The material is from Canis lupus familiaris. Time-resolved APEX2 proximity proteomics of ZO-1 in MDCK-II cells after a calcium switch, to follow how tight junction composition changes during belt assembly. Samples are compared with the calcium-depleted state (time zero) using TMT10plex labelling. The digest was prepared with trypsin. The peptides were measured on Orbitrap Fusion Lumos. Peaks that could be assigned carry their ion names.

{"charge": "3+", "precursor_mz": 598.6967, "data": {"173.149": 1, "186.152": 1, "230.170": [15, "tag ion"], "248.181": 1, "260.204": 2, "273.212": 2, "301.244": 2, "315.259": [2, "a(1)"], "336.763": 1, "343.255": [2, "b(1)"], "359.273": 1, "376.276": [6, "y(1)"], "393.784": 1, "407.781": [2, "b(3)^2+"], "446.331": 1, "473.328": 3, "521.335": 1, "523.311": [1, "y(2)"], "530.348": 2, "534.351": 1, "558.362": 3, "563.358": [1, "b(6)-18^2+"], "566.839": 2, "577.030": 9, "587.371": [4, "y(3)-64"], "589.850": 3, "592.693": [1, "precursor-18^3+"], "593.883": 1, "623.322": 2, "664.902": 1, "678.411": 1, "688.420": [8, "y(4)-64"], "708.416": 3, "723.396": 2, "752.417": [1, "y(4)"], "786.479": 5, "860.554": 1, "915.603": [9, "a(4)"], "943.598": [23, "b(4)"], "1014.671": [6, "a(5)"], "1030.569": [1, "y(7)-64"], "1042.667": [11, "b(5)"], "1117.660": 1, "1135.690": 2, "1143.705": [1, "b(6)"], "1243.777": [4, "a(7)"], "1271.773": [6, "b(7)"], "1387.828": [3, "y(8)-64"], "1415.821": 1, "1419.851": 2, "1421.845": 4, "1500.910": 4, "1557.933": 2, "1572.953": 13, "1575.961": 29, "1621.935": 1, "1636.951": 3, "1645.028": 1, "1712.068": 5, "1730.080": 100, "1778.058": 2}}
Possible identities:
* [TMT6plex]-LK[TMT6plex]NEVTQM[Oxidation]K[TMT6plex] (secure)
Modified residues: a TMT 6/10/11-plex tag on the N-terminus, a TMT 6/10/11-plex tag on K2, oxidation on M8 and a TMT 6/10/11-plex tag on K9
Elemental formula: C70[13C]12H143N16[15N]3O22S
Calculated monoisotopic mass: 1793.0689 Da
Precursor error: -0.4 ppm
Explained intensity: 33%
Cleavages seen: 7 of 8
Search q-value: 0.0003
Protein match: C-1-tetrahydrofolate synthase, cytoplasmic (MTHFD1, A0A8C0QKM5)
Residues: 90-98
Organism: Canis lupus
Neutral mass: 1793.068 Da
Residues the ladder does not order: K2-N3